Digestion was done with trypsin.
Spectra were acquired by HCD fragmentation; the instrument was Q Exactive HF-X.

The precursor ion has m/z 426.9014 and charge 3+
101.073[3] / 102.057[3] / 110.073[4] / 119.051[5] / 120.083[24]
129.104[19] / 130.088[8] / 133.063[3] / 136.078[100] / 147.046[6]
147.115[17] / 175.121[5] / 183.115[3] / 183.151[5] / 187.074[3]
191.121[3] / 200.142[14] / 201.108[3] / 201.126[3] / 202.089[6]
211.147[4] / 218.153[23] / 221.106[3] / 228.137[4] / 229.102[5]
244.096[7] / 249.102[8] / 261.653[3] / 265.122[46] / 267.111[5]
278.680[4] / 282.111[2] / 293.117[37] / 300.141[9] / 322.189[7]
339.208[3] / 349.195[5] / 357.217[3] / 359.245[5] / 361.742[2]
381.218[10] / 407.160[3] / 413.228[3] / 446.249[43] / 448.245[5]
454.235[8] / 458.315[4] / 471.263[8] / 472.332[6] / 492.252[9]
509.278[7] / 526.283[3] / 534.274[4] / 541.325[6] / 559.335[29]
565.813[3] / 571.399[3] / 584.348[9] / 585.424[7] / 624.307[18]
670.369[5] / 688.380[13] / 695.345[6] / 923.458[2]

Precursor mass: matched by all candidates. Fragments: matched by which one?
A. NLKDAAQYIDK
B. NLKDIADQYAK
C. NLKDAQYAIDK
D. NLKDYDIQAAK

Answer: B, NLKDIADQYAK.

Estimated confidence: secure
Peak identities:
147.115: y1
218.153: y2
381.218: y3
509.278: y4
624.307: y5
695.345: y6
923.458: y8
526.283: y9 2+
228.137: b2
471.263: b4
584.348: b5
129.104: y1-H2O
130.088: y1-NH3
201.126: y2-NH3
492.252: y4-NH3
339.208: b3-NH3
454.235: b4-NH3
200.142: a2
357.217: LKD internal
407.160: DQY internal
101.073: Imm-Q
136.078: Imm-Y
Likely co-fragmented peptide: YELPMAK/2 at m/z 426.23, with b2 293.117, y3 349.195, y4 446.249, y5 559.335, y6 688.380